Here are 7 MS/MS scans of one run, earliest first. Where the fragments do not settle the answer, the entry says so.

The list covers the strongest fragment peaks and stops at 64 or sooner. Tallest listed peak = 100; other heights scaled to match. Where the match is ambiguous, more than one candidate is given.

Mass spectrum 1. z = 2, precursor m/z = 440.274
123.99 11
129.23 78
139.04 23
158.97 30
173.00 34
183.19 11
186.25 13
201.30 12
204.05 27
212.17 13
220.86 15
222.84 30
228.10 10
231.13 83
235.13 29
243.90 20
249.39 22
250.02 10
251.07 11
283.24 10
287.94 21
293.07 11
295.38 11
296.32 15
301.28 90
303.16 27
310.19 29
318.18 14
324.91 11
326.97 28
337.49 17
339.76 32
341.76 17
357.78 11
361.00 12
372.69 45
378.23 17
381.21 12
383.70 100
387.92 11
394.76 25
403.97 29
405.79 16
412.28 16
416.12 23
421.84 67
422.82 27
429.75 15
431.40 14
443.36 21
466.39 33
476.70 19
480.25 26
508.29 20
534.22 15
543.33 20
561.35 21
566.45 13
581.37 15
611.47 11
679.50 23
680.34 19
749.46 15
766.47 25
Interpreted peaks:
183.19 b2-NH3
283.24 b3-H2O
301.28 b3
303.16 y2
416.12 y3
431.40 p-H2O 2+
Possible identities:
- KATYLRK - possible, 60%
- ISLKHPGK - unlikely, 15%
Another sequence also explains some of the peaks.

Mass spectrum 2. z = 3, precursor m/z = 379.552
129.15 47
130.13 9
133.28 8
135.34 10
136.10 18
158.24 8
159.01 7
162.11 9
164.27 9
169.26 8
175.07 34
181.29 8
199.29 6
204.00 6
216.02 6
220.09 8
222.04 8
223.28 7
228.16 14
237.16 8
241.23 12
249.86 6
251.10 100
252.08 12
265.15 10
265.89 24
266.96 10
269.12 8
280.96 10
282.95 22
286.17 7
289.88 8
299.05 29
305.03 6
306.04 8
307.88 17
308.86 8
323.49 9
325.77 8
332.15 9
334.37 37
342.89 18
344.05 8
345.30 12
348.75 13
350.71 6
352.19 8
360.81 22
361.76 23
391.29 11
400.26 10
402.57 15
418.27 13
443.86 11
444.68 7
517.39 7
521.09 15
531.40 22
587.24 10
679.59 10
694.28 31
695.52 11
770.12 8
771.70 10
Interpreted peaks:
136.10 Imm-Y
175.07 y1
216.02 b2
222.04 b4 2+
400.26 y3-H2O
418.27 y3
531.40 y4
694.28 y5
Possible identities:
- SKVQYLKDR - probable, 90%
Intensity explained: 16%

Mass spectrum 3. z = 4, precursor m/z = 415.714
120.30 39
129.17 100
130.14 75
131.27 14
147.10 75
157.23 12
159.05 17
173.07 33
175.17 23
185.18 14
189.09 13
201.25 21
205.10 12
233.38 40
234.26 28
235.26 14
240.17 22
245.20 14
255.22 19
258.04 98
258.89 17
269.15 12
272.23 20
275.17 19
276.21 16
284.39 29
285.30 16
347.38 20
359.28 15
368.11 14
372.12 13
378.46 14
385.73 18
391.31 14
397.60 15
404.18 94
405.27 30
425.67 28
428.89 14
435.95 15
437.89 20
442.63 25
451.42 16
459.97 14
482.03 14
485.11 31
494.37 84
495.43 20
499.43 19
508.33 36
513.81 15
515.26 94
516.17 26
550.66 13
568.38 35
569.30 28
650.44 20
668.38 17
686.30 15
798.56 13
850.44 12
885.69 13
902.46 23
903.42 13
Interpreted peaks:
129.17 y1-H2O
147.10 y1
275.17 y2
404.18 y3
405.27 y3 iso1
508.33 y8 2+ or b8 2+
902.46 y7
903.42 y7 iso1
Possible identities:
- NEIC[Carbamidomethyl]QLEKQLEQK - likely, 75%

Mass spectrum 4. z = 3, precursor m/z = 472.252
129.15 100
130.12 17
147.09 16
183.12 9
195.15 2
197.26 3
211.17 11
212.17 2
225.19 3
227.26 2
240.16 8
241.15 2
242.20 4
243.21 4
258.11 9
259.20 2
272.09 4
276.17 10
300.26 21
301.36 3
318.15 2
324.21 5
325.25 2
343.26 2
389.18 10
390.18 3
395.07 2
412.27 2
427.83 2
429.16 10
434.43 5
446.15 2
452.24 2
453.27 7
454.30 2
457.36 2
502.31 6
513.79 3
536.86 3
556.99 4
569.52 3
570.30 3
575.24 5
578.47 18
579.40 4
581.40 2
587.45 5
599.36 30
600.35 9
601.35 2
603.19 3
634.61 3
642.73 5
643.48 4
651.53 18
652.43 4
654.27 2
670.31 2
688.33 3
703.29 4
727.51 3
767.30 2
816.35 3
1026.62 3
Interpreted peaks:
129.15 y1-H2O
147.09 y1
195.15 y3 2+
242.20 y2-H2O
389.18 y3 or y7 2+
395.07 b4-NH3
502.31 y9 2+
513.79 b10 2+
578.47 b11 2+
1026.62 b10
Possible identities:
- QGEPLIATSEELK - likely, 70%
- QEGPLIATSEELK - unlikely, 10%
- QRLDHFTGAIEK - unlikely, 10%

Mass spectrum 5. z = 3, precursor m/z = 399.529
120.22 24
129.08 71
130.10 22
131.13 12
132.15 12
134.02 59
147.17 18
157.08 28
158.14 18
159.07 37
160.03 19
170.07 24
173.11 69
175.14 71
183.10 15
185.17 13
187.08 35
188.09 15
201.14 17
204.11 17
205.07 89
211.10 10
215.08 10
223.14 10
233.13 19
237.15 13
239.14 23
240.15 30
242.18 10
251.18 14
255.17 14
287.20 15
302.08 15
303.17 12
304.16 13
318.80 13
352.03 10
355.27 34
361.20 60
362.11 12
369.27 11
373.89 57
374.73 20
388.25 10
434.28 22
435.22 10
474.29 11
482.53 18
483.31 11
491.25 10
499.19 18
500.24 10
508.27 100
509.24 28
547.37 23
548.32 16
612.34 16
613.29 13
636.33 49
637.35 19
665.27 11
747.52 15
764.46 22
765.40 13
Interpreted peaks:
120.22 Imm-F
157.08 y1-H2O
175.14 y1
205.07 a2
215.08 b2-H2O or y2-NH3
233.13 b2
318.80 y5 2+
361.20 y3-H2O
362.11 y3-H2O iso1
491.25 y4-NH3
508.27 y4
509.24 y4 iso1
636.33 y5
637.35 y5 iso1
764.46 y6
765.40 y6 iso1
Possible identities:
- MTISQQEFGR - confident, 98%
Intensity explained: 37% | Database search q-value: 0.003 | Protein match: 26S proteasome non-ATPase regulatory subunit 4 (PSMD4, P55036)

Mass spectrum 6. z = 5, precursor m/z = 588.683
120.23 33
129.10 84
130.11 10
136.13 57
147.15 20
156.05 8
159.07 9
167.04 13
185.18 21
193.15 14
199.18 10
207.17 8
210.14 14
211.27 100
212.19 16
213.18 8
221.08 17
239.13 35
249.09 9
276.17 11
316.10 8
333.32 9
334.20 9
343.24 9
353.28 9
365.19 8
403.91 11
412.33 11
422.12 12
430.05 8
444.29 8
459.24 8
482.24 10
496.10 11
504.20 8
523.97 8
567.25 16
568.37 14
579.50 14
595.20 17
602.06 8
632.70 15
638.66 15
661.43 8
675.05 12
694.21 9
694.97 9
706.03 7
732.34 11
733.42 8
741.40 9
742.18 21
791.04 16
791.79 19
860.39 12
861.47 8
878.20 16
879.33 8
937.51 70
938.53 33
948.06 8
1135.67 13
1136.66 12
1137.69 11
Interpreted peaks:
120.23 Imm-F
129.10 y1-H2O
136.13 Imm-Y
147.15 y1
159.07 Imm-W
430.05 b3
444.29 y3-NH3
706.03 y11 2+
741.40 y12 2+
791.04 y13 2+
860.39 b7-H2O
861.47 b7-H2O iso1
878.20 b7
879.33 b7 iso1
937.51 y23 3+
1135.67 y9
Possible identities:
- EYHYGNNFGYIVAFKPFDGEEWKK selected as M+1 - probable, 90%
Intensity explained: 36%

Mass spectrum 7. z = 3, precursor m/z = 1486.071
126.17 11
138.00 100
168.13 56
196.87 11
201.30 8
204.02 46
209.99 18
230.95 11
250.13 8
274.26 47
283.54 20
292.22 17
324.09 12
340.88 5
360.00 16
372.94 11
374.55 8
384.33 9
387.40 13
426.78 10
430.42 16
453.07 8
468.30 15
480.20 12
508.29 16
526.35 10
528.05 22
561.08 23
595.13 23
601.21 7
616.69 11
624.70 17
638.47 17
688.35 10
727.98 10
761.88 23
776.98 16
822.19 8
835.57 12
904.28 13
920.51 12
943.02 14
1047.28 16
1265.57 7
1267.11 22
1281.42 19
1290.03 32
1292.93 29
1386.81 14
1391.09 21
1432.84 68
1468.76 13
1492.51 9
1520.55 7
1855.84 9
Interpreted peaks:
138.00 y2 2+ or b3 2+
274.26 y2 or b3
430.42 b4
601.21 y5-NH3
835.57 b15 2+
943.02 b18 2+
1391.09 b26 2+
1855.84 y33 2+ or b34 2+
Possible identities:
- MAARDSDSEEDLVSYGTGLEPLEEGERPKKPIPLQDQTVR - possible, 60%

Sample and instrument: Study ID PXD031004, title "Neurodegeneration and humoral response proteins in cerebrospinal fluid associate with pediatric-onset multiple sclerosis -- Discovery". In terms of species, the sample is from Homo sapiens. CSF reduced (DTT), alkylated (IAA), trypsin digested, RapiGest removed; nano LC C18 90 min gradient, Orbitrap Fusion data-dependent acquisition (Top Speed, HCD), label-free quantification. The peptides come from proteins digested with trypsin. Mass spectrometer used: Orbitrap Fusion. Fragment masses are of low resolution, good to about 0.5 m/z.